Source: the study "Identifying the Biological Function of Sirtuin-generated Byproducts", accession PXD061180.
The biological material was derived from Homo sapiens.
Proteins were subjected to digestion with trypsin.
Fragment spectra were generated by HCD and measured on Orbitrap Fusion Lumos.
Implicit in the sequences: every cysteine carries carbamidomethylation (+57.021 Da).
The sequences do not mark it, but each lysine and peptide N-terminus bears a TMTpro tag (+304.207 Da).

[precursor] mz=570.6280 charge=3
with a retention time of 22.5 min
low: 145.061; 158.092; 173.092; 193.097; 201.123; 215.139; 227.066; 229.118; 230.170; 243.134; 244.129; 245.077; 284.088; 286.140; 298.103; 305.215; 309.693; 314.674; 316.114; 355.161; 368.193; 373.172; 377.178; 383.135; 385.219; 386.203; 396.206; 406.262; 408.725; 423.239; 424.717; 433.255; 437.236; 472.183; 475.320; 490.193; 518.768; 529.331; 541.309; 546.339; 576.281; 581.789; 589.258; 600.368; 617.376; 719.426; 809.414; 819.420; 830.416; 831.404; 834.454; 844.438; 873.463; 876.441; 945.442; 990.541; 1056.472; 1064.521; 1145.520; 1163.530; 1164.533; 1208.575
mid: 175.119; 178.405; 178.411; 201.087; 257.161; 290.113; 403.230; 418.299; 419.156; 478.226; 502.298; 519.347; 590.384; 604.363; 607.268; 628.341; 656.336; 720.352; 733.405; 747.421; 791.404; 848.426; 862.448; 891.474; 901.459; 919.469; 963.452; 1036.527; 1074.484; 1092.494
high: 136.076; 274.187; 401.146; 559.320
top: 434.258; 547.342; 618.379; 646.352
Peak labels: 175.119 is y1 +R, 274.187 is y2 +V, 403.230 is y3 +E, 502.298 is y4 +V, 559.320 is y5 +G, 628.341 is y6 +S[-18.0106], 314.674 is y6²⁺, 791.404 is y7 +Y, 396.206 is y7²⁺, 848.426 is y8 +G, 424.717 is y8²⁺, 963.452 is y9 +D, 1092.494 is y10 +E, 1163.530 is y11 +A, 434.258 is b1 +E, 547.342 is b2 +L, 618.379 is b3 +A, 747.421 is b4 +E, 862.448 is b5 +D, 919.469 is b6 +G, 1208.575 is b9 +YS[-18.0106]G, 158.092 is y1-NH3, 257.161 is y2-NH3, 385.219 is y3-H2O, 386.203 is y3-NH3, 541.309 is y5-H2O, 830.416 is y8-H2O, 831.404 is y8-NH3, 945.442 is y9-H2O, 1074.484 is y10-H2O, 1145.520 is y11-H2O, 529.331 is b2-H2O, 600.368 is b3-H2O, 844.438 is b5-H2O, 901.459 is b6-H2O, 1064.521 is b7-H2O, 406.262 is a1, 519.347 is a2, 590.384 is a3, 719.426 is a4, 834.454 is a5, 891.474 is a6, 173.092 is internal AE-CO, 201.087 is internal AE, 201.123 is internal VE-CO, 227.066 is internal ED-H2O, 229.118 is internal VE, 245.077 is internal ED, 286.140 is internal GVE, 290.113 is internal GYS[-18.0106], 298.103 is internal AED-H2O, 316.114 is internal AED, 355.161 is internal S[-18.0106]GVE, 136.076 is immonium Y, 305.215 is tag ion, 1164.533 is y11 M+1
Shortlist: {"ELAEDGYS[-18.0106]GVEVR": 0.70}